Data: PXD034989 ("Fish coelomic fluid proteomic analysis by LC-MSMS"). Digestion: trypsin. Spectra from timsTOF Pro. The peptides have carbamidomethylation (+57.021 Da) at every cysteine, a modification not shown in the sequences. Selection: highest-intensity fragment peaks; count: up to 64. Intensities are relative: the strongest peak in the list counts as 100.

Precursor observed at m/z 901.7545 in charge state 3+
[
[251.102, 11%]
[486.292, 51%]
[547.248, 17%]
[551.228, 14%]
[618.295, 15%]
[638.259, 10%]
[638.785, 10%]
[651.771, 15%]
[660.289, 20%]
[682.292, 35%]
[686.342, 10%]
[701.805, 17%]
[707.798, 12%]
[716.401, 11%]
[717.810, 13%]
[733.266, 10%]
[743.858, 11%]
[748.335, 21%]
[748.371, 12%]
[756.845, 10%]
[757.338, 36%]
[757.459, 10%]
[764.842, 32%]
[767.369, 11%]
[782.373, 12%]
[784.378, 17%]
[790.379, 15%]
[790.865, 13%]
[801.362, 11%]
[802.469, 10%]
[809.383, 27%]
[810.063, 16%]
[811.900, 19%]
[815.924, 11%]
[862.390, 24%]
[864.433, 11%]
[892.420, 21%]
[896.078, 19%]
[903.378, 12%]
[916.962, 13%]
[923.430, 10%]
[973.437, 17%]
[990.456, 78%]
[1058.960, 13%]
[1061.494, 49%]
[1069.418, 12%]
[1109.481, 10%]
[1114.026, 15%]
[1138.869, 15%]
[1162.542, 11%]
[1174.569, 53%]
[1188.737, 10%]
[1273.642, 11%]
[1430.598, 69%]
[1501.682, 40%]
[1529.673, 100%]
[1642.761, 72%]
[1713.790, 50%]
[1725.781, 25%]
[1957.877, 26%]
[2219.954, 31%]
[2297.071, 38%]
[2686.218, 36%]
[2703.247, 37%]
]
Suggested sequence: YKNEM(ox)PISCYQVLAQDCTPELK
Posterior probability: 0.90
Modifications: oxidation on M5 | Calculated mass: 2702.2390 Da | Mass error: +1.0 ppm | Explained intensity: 52% | Backbone bonds with an ion: 10 of 21 | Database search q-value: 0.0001 | Neutral mass: 2702.242 Da
Fragment matches: 486.29 y4; 862.39 y7 +DCT; 990.46 y8 +Q; 1061.49 y9 +A; 1174.57 y10 +L; 1273.64 y11 +V; 682.29 b5; 892.42 b7 +PI; 651.77 b10²⁺ +SCY; 1430.60 b11 +Q; 1529.67 b12 +V; 1642.76 b13 +L; 1713.79 b14 +A; 1058.96 b17²⁺ +QDC; 1109.48 b18²⁺ +T; 973.44 y8-NH3; 1501.68 a12; 896.08 precursor-NH3³⁺; 2703.25 precursor; 551.23 internal CYQV